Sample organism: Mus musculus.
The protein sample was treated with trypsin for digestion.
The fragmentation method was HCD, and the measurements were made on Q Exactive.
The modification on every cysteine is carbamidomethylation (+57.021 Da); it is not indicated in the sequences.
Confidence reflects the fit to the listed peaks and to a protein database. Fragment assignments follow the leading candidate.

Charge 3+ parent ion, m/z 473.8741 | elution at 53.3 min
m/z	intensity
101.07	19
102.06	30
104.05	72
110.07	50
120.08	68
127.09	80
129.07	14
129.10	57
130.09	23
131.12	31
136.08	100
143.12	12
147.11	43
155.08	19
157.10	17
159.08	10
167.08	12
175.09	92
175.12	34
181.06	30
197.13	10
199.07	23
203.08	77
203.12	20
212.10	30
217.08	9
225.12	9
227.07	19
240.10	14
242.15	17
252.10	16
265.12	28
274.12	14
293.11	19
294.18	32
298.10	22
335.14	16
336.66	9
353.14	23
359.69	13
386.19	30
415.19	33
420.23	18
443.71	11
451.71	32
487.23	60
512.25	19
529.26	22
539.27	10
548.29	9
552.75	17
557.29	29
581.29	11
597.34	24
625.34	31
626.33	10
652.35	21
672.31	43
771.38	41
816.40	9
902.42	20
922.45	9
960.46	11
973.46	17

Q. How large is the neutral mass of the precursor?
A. First m/z − 1.00728, then × 3: 1418.600 Da.

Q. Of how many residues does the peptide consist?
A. 12 residues.

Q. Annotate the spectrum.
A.
147.11: y1+
420.23: y3+
557.29: y4+
672.31: y5+
336.66: y5++
771.38: y6+
386.19: y6++
902.42: y7+
451.71: y7++
973.46: y8+
487.23: y8++
552.75: y9++
129.10: y1-H2O+
130.09: y1-NH3+
227.07: b2-H2O+
298.10: b3-H2O+
102.06: a1+
217.08: a2+
274.12: int. AMA
104.05: M immonium
110.07: H immonium

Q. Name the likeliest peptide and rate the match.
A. EDAMAMVDHCLK
Confidence: near certain
Alternatives: none in contention

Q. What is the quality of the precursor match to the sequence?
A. From the calculated m/z, 473.8737, an error of +0.9 ppm follows.